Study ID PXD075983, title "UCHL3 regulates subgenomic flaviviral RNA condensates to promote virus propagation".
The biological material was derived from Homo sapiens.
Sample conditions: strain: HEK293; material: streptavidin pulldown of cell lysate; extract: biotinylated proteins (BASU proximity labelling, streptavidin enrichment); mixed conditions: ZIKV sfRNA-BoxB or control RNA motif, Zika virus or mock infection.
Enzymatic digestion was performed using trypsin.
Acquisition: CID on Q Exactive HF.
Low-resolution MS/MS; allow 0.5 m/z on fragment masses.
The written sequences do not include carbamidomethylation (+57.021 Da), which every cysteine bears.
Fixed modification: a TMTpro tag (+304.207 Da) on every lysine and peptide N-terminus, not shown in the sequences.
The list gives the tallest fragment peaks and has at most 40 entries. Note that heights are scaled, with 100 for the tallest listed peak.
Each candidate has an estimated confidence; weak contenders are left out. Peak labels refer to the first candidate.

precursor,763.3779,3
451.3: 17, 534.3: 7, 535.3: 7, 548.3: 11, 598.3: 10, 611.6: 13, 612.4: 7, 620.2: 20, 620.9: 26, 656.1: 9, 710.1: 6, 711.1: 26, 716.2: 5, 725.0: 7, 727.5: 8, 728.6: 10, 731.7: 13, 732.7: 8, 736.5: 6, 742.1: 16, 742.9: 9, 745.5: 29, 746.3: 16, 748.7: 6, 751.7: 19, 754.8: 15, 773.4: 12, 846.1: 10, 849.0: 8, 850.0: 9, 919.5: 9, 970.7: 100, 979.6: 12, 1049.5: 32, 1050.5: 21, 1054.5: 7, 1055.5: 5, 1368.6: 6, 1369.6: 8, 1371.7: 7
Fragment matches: 451.3 is y1, 535.3 is a3, 598.3 is y2, 620.2 is b4 or y8++, 656.1 is y9++, 725.0 is b12++, 742.1 is y11++, 846.1 is b14++, 919.5 is b15++, 1049.5 is b8, 1050.5 is b8 M+1
Peptide matches:
#1 NSGGWGDAPSQSNQM(+15.99)K (90%)
PTMs: oxidation on M15
Calculated monoisotopic mass: 2287.1148 Da
Intensity explained: 28%
Bond coverage: 6 of 15
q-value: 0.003
Precursor neutral mass: 2287.112 Da